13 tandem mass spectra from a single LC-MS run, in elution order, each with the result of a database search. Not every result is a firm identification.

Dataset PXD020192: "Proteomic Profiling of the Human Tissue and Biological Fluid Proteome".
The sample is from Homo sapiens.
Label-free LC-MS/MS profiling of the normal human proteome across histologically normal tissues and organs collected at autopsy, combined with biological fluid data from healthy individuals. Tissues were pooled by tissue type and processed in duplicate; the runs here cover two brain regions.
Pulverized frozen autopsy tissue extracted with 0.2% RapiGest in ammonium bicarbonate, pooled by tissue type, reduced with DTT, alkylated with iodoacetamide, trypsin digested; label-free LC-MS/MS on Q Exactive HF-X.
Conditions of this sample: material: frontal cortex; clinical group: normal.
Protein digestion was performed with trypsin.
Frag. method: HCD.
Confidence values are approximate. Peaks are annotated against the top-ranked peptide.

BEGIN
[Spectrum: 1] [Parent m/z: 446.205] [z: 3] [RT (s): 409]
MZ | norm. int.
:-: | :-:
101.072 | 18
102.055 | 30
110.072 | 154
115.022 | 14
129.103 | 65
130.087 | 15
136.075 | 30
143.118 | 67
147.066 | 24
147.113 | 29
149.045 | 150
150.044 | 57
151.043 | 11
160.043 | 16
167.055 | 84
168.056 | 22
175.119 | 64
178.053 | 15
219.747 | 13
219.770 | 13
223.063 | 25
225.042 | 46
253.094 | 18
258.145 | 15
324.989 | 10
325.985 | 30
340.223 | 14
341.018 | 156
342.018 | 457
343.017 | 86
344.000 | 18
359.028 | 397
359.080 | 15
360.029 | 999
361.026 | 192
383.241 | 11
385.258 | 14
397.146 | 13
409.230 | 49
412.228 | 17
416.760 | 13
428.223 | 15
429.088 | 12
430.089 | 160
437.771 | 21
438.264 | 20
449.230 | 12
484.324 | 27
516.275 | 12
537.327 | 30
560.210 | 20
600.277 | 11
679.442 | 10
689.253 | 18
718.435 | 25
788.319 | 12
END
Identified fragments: 147.113 y1 | 412.228 y3 | 600.277 y10++ | 253.094 b2 | 397.146 b4 | 560.210 b5 | 689.253 b6 | 788.319 b7 | 129.103 y1-H2O | 130.087 y1-NH3 | 258.145 y2-NH3 | 101.072 imm Q | 102.055 imm E | 110.072 imm H | 136.075 imm Y
Best match: HDSGYEVHHQK
ID confidence: 0.90
Intensity explained: 12%
Source protein: Amyloid-beta precursor protein (APP, P05067)
Neutral mass: 1335.593 Da
Order not shown by the fragments: S3-G4, H9-Q10

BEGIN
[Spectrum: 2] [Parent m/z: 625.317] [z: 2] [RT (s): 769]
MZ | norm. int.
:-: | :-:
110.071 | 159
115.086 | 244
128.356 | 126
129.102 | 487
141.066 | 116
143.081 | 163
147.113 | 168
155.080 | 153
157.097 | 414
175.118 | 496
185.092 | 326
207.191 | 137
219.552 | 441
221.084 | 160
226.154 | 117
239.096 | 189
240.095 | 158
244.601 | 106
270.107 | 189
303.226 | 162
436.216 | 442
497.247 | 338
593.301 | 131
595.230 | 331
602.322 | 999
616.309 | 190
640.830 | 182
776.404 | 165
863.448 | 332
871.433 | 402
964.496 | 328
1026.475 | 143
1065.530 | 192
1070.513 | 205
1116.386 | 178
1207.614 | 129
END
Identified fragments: 147.113 y1 | 776.404 y7 | 863.448 y8 | 964.496 y9 | 1065.530 y10 | 185.092 b2 | 129.102 y1-H2O | 157.097 a2 | 616.309 precursor-H2O++
Best match: SPTTSADLKSDK
ID confidence: 0.90
Intensity explained: 28%
Source protein: Breast carcinoma-amplified sequence 1 (BCAS1, O75363)
Neutral mass: 1248.619 Da
Order not shown by the fragments: S1-P2, A6-D11

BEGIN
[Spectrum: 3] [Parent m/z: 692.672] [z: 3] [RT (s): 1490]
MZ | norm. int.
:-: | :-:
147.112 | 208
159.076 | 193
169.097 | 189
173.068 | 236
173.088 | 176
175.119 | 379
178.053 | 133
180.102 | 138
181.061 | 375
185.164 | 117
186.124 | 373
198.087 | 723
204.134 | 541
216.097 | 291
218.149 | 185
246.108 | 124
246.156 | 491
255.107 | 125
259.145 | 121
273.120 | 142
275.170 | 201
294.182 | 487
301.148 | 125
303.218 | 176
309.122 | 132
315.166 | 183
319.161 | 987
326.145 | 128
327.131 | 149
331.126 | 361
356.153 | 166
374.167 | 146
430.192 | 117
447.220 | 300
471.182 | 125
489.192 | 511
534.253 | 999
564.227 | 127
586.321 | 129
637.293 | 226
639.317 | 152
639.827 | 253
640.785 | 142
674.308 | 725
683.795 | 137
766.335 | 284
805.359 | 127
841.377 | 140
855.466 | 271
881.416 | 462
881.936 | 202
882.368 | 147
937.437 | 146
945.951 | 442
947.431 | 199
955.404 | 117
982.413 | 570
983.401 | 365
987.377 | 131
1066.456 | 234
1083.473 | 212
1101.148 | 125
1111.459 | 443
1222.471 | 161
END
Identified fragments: 147.112 y1 | 218.149 y2 | 947.431 y9 | 881.416 y18++ | 945.951 y19++ | 186.124 b2 | 315.166 b3 | 937.437 y19-NH3++ | 169.097 b2-NH3
Best match: GKEGSALTEGAKEEGGEEVAK
ID confidence: 0.90
Intensity explained: 14%
Source protein: Band 4.1-like protein 3 (EPB41L3, Q9Y2J2)
Neutral mass: 2074.994 Da
Order not shown by the fragments: G1-K2, G4-K12, E13-V19

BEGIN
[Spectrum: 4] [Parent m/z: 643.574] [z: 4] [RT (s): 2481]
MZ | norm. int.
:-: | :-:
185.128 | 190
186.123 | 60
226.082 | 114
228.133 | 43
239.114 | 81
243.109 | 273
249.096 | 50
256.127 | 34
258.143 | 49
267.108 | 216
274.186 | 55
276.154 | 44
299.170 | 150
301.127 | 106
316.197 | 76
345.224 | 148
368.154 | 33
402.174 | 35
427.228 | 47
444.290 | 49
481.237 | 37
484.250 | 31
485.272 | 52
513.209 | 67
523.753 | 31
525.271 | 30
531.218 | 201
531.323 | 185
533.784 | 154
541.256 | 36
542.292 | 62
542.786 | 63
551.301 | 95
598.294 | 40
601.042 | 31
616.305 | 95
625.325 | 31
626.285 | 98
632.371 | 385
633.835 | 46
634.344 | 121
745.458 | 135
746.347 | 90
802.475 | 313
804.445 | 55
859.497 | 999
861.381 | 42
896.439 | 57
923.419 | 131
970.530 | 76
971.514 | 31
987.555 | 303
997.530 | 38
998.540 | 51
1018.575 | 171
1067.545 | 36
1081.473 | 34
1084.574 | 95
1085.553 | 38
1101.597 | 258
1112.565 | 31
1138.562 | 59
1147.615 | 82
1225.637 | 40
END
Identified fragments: 923.419 y8 | 626.285 b13++
Best match: AVPEAPKGGEAEDLVGKPYSQDASR
ID confidence: 0.60
Neutral mass: 2570.267 Da
Probable second peptide in the scan: HETLTSLNLEK [z=2] - 267.108 b2 | 276.154 y2 | 368.154 b3 | 804.445 y7 | 1018.575 y9 | 1147.615 y10

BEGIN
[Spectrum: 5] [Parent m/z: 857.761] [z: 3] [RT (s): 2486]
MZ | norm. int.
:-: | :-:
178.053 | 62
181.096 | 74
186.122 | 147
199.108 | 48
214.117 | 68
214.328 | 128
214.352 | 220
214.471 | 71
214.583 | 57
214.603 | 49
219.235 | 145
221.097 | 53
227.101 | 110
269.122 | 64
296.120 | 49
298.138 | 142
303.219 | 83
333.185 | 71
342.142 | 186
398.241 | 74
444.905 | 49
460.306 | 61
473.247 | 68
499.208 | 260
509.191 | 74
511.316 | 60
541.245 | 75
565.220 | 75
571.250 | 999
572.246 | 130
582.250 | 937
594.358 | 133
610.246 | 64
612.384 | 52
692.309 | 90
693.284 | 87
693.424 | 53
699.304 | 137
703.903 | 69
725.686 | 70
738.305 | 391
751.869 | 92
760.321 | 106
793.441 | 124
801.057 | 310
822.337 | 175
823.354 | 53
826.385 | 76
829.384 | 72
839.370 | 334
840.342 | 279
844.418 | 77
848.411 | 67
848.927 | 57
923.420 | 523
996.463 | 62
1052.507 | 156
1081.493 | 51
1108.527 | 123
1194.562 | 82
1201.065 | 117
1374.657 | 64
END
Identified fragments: 333.185 y3 | 826.385 y7 | 923.420 y8 | 1108.527 y10 | 1052.507 y20++ | 1201.065 y23++ | 801.057 y23+++ | 751.869 b16-H2O++
Best match: AVPEAPKGGEAEDLVGKPYSQDASR
ID confidence: 0.90
Intensity explained: 17%
Source protein: Protein bassoon (BSN, Q9UPA5)
Neutral mass: 2570.261 Da
Order not shown by the fragments: A1-V2, P3-A5, P6-V15, G16-K17, Y19-D22, A23-R25

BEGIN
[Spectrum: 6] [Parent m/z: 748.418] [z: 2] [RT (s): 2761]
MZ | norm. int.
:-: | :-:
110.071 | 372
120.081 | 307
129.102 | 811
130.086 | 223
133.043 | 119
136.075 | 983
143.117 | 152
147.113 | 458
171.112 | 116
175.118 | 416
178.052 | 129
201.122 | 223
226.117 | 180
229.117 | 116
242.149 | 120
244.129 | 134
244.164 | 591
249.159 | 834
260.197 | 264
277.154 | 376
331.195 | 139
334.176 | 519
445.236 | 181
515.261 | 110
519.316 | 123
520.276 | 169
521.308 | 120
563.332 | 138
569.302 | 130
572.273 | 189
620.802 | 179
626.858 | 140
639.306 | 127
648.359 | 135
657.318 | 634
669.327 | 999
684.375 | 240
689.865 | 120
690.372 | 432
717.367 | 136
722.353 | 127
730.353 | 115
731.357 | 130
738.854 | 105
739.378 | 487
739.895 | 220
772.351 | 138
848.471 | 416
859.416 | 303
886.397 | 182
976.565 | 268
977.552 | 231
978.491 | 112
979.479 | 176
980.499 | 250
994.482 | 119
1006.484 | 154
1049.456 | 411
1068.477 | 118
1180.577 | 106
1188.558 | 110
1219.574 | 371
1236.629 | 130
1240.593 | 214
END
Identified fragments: 147.113 y1 | 260.197 y2 | 519.316 y5 | 848.471 y8 | 976.565 y9 | 626.858 y11++ | 684.375 y12++ | 244.129 b2 | 520.276 b4 | 129.102 y1-H2O | 130.086 y1-NH3 | 226.117 b2-H2O | 136.075 imm Y
Best match: KDYLKTDISTALK
ID confidence: 0.90
Intensity explained: 26%
Source protein: Neurofilament medium polypeptide (NEFM, P07197)
Neutral mass: 1494.821 Da
Order not shown by the fragments: Y3-L4, T6-I8, S9-A11

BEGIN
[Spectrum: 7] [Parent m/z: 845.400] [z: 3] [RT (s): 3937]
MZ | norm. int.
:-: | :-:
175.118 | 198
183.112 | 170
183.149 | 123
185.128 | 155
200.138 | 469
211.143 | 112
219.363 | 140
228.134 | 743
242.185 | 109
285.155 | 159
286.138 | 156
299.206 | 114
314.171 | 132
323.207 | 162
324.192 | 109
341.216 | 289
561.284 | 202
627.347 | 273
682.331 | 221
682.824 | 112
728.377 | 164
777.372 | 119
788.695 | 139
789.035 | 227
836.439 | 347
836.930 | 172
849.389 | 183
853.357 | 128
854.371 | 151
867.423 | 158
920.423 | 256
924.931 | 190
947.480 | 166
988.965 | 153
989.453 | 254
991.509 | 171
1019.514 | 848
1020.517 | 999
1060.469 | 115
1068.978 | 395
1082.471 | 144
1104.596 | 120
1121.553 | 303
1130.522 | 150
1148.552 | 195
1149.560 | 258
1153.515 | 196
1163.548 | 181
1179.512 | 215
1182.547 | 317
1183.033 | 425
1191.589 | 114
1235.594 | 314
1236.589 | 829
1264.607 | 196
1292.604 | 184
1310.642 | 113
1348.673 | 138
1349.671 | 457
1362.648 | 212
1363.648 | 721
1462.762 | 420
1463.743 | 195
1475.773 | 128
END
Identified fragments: 175.118 y1 | 627.347 y11++ | 728.377 y13++ | 867.423 y15++ | 924.931 y16++ | 988.965 y17++ | 1068.978 y18++ | 1182.547 y21++ | 788.695 y21+++ | 228.134 b3 | 285.155 b4 | 777.372 y14-NH3++ | 1060.469 y18-NH3++ | 200.138 a3 | 789.035 y21+++ isotope
Best match: AVGGIC(+57.02)QDYDSDKRFPAFGFGAR
ID confidence: 0.90
Intensity explained: 24%
Source protein: Copine-6 (CPNE6, O95741)
Neutral mass: 2533.178 Da
Order not shown by the fragments: A1-V2, Y9-D10, S11-D12, K13-A22
Probable second peptide in the scan: QVLLSEPEEAAALYR [z=2] - 341.216 b3 | 1019.514 y9 | 1148.552 y10 | 1235.594 y11 | 1348.673 y12

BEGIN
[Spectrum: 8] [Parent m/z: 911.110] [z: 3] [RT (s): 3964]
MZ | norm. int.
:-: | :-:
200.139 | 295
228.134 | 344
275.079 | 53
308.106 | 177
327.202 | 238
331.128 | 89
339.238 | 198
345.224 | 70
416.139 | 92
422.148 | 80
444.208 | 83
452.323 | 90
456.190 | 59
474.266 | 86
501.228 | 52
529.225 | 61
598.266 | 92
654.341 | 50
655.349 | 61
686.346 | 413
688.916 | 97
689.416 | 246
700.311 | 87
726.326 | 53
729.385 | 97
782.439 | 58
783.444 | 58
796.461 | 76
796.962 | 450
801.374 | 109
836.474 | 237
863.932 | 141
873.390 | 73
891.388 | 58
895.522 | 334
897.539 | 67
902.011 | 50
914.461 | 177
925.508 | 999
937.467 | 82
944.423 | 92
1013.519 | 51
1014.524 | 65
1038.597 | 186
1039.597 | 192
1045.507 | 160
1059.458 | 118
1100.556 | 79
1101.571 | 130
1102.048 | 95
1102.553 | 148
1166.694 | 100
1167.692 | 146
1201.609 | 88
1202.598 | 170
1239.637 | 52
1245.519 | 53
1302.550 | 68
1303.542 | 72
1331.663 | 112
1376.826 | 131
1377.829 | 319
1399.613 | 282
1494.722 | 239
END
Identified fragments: 836.474 y7 | 1239.637 y11 | 863.932 y15++ | 937.467 y16++ | 1045.507 y18++ | 1102.048 y19++ | 416.139 b4 | 529.225 b5 | 501.228 a5 | 1102.553 y19++ isotope
Best match: ANDDLLSEFPDKFGSC(+57.02)VPHTTRPK
ID confidence: 0.90
Intensity explained: 12%
Source protein: Disks large homolog 4 (DLG4, P78352)
Neutral mass: 2730.308 Da
Order not shown by the fragments: A1-D4, S7-E8, P10-F13, G14-V17, P18-K24
Probable second peptide in the scan: FC(+57.02)NPGWDAFQGAC(+57.02)YK [z=2] - 308.106 b2 | 422.148 b3 | 598.266 y5 | 726.326 y6 | 873.390 y7 | 944.423 y8 | 1059.458 y9 | 1302.550 y11 | 1399.613 y12

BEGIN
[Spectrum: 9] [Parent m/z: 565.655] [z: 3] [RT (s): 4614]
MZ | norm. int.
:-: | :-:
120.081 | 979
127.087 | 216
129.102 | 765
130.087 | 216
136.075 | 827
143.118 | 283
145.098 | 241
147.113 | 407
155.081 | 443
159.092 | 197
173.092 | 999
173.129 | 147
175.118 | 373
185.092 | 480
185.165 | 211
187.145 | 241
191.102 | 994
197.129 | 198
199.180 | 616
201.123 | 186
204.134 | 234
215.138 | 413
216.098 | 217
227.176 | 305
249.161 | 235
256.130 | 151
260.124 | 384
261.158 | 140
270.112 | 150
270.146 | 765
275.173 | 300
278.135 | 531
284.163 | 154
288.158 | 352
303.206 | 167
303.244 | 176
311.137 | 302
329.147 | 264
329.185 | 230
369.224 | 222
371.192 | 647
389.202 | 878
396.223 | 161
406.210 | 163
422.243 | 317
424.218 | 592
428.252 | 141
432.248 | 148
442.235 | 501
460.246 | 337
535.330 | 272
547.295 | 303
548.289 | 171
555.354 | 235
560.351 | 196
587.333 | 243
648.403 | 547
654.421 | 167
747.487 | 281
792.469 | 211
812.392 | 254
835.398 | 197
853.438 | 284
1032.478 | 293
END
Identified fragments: 147.113 y1 | 204.134 y2 | 275.173 y3 | 422.243 y4 | 535.330 y5 | 648.403 y6 | 747.487 y7 | 835.398 b7 | 129.102 y1-H2O | 130.087 y1-NH3 | 120.081 imm F
Best match: FKSQTDQLVLIFAGK
ID confidence: 0.99
Intensity explained: 20%
Source protein: Ubiquilin-2 (UBQLN2, Q9UHD9)
Neutral mass: 1693.943 Da
Order not shown by the fragments: F1-Q7

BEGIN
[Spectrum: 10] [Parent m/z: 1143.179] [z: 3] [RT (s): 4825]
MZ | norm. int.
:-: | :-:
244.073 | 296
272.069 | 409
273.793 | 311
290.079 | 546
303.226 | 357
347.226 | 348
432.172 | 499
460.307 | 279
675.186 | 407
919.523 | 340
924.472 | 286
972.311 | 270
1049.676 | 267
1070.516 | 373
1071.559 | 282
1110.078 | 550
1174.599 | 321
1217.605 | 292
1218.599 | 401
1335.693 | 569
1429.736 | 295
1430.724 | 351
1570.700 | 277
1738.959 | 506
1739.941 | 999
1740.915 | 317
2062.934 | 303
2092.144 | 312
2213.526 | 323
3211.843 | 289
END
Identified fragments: 347.226 y3 | 460.307 y4 | 919.523 y9 | 1335.693 y15 | 1110.078 y23++ | 290.079 b2 | 272.069 b2-H2O | 675.186 b5-H2O
Best match: EC(+57.02)ENC(+57.02)DC(+57.02)LQGFQLTHSLGGGTGSGMGTLLISK
ID confidence: 0.60
Neutral mass: 3426.515 Da

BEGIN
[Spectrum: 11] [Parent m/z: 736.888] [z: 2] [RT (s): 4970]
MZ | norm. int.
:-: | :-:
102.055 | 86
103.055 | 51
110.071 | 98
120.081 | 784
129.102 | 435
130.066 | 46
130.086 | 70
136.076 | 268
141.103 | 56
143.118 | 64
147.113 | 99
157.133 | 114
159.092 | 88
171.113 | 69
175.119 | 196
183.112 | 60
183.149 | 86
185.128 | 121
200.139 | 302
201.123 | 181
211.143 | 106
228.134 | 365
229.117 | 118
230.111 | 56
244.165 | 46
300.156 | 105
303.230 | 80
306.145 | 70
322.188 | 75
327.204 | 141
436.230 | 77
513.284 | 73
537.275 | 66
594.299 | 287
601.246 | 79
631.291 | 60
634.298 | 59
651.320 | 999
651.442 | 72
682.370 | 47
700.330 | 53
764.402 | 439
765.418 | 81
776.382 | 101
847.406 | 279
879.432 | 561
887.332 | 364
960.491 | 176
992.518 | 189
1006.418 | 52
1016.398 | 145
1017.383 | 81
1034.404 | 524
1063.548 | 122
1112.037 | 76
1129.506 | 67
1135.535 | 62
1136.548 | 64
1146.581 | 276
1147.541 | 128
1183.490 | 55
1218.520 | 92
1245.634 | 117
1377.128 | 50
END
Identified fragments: 175.119 y1 | 776.382 y6 | 847.406 y7 | 960.491 y8 | 1146.581 y9 | 1245.634 y10 | 228.134 b2 | 327.204 b3 | 513.284 b4 | 200.139 a2 | 102.055 imm E | 159.092 imm W
Best match: NIVWIAEC(+57.02)IAQR
ID confidence: 0.99
Intensity explained: 21%
Source protein: V-type proton ATPase subunit d 1 (ATP6V0D1, P61421)
Neutral mass: 1471.761 Da
Order not shown by the fragments: N1-I2, E7-Q11

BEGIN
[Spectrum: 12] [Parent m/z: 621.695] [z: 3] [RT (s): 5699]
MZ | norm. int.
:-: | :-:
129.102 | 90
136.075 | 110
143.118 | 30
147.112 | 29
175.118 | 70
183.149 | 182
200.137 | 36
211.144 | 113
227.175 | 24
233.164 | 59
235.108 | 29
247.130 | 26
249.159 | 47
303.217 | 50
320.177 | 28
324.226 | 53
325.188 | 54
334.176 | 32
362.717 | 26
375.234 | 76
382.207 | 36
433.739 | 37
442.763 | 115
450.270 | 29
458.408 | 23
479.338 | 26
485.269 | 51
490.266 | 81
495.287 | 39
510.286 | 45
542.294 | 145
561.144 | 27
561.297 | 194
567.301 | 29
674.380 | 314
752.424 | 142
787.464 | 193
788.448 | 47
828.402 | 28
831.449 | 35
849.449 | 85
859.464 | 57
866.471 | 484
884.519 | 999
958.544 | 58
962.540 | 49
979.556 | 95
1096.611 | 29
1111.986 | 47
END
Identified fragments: 175.118 y1 | 375.234 y3 | 490.266 y4 | 561.297 y5 | 674.380 y6 | 787.464 y7 | 884.519 y8 | 442.763 y8++ | 485.269 b5 | 542.294 b6 | 320.177 b7++ | 752.424 b8 | 866.471 b9 | 433.739 b9++ | 979.556 b10 | 849.449 b9-NH3 | 183.149 int PL-CO | 211.144 int PL | 227.175 int LL | 324.226 int IPL | 325.188 int PLN | 382.207 int GPLN
Best match: KEGGLGPLNIPLLADVTR
ID confidence: 0.99
Intensity explained: 76%
Source protein: Peroxiredoxin-2 (PRDX2, P32119)
Neutral mass: 1862.063 Da
Order not shown by the fragments: K1-L5, V16-T17

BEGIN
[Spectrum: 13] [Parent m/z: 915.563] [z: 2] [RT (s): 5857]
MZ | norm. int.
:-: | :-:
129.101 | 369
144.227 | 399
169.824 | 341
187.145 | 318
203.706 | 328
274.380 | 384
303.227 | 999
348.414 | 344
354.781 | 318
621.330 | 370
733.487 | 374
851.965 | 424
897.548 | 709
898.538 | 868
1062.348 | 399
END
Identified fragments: none made
Best match: KRPVIVHRAILGSVER
ID confidence: 0.40
Neutral mass: 1829.111 Da